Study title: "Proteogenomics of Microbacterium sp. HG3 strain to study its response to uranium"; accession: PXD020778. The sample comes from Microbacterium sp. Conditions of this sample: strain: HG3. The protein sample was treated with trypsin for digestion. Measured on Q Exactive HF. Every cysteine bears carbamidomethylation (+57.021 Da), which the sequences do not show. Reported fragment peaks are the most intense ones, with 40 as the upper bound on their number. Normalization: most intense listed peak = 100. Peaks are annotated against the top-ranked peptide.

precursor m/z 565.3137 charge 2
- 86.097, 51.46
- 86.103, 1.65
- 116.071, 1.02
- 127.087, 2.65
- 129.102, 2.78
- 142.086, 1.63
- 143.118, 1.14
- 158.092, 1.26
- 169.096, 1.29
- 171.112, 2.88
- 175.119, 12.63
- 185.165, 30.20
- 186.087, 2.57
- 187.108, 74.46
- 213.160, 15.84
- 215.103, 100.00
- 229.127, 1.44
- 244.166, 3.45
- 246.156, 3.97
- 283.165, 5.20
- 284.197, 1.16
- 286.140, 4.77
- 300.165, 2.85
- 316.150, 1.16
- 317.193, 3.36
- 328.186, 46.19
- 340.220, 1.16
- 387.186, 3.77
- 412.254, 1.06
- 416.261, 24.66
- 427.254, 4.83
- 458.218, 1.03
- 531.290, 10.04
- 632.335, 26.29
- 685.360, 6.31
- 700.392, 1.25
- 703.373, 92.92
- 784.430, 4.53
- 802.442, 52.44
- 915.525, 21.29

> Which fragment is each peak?
y1 +R (175.119), y2 +A (246.156), y3 +A (317.193), y4 +V (416.261), y5 +D (531.290), y6 +T (632.335), y7 +A (703.373), y8 +V (802.442), y9 +L (915.525), b2 +DV (215.103), b3 +L (328.186), b4 +V (427.254), y1-NH3 (158.092), y2-NH3 (229.127), y3-NH3 (300.165), y7-H2O (685.360), y8-H2O (784.430), a2 (187.108), int VA-CO (143.118), int VA (171.112), int VL-CO (185.165), int VL (213.160), int LVA (284.197), int DVA (286.140), int TDV (316.150), int VATD (387.186), L/I immonium (86.097)

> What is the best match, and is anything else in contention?
DVLVATDVAAR
Reliability: 99%

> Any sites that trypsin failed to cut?
It has none.

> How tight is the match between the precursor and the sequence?
That is an error of -0.9 ppm, since the calculated m/z is 565.3142.